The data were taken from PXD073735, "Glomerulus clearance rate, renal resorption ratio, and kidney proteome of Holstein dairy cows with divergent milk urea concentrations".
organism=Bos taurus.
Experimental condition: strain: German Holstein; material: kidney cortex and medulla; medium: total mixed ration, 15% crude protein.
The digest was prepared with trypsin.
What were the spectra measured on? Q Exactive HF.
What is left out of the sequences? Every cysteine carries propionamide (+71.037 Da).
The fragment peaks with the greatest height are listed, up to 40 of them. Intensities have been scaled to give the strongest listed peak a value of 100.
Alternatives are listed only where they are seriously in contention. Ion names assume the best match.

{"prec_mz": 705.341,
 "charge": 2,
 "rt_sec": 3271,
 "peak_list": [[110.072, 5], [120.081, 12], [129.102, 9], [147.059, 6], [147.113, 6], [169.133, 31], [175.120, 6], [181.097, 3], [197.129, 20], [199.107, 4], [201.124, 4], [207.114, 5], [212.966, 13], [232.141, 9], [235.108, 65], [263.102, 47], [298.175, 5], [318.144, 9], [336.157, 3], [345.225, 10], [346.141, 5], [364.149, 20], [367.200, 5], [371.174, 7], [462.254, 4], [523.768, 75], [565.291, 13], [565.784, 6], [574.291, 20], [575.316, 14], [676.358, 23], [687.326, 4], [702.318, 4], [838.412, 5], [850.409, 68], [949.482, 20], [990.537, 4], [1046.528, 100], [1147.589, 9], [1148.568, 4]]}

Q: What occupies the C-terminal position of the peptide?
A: Arginine [R].

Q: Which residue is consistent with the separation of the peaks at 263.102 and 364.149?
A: Gap 101.047: threonine (T), residue mass 101.048.

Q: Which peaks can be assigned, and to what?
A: y1 +R = 175.120 | y2 +G = 232.141 | y3 +L = 345.225 | y5 +TE = 575.316 | y6 +T = 676.358 | y7 +C = 850.409 | y8 +V = 949.482 | y9 +P = 1046.528 | y9++ = 523.768 | y10 +T = 1147.589 | y10++ = 574.291 | b2 +DF = 263.102 | b3 +T = 364.149 | y10-H2O++ = 565.291 | y10-NH3++ = 565.784 | b3-H2O = 346.141 | a2 = 235.108 | a3 = 336.157 | int. PV-CO = 169.133 | int. TP-H2O = 181.097 | int. PV = 197.129 | int. TP = 199.107 | int. TPV = 298.175 | int. PVC = 371.174 | imm F = 120.081

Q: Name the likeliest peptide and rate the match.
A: {"DFTPVCTTELGR": "99%"}

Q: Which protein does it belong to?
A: Peroxiredoxin-6 (PRDX6, O77834), residues 42 to 53.

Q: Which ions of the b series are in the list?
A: b2 and b3.

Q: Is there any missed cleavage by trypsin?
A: No.

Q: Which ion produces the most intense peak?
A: Peak m/z 1046.528 -> y9: the last 9 residues (PVCTTELGR), charge 1+.